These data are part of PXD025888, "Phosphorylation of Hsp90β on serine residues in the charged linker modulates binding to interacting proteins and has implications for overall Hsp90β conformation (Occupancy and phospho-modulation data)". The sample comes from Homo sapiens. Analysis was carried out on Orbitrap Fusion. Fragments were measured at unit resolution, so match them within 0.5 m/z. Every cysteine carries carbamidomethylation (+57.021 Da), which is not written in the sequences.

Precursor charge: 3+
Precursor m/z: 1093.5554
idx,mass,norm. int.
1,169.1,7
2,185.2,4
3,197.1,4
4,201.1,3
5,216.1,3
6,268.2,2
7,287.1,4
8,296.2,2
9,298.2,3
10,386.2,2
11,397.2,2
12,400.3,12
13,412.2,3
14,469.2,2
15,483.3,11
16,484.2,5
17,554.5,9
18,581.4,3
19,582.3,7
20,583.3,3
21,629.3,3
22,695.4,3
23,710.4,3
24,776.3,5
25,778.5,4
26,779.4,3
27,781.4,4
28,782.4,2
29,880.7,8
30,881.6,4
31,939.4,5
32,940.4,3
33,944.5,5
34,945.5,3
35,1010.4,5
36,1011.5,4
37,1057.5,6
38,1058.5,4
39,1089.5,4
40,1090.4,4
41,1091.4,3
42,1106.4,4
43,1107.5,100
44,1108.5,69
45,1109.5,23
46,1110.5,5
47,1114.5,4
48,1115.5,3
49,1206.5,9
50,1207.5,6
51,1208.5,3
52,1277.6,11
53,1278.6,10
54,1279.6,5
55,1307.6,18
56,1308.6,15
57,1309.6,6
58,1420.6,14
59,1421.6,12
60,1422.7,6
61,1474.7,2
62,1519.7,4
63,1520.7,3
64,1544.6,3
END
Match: MK[Label:13C(6)15N(2)]EIAEAYLGYPVTNAVITVPAYFNDSQR[Label:13C(6)15N(4)] [0.99]
Molecular formula: C136[13C]12H226N30[15N]6O45S; Theoretical neutral mass: 3277.6448 Da; Observed mass: 3277.644 Da; Order not fixed by the main ion series: M1-K2, I4-A5, Y8-L9, P12-A16, N25-D26, S27-Q28
Ions assigned:
y(1) 185.2
b(2) 268.2
y(2)-NH3 296.2
b(3) 397.2
y(3) 400.3
y(9)++ 554.5
b(5) 581.4
y(5) 629.3
b(6) 710.4
y(6) 776.3
b(7) 781.4
b(7) isotope 782.4
b(16)++ 880.7
y(7) 939.4
y(7) isotope 940.4
y(8) 1010.4
y(8) isotope 1011.5
b(9) 1057.5
b(9) isotope 1058.5
y(9)-H2O 1089.5
y(9) 1107.5
y(9) isotope 1108.5
b(10) 1114.5
b(10) isotope 1115.5
y(10) 1206.5
y(10) isotope 1207.5
b(11) 1277.6
b(11) isotope 1278.6
y(11) 1307.6
y(11) isotope 1308.6
y(12) 1420.6
y(12) isotope 1421.6
b(27)-H2O++ 1474.7
y(13) 1519.7
y(13) isotope 1520.7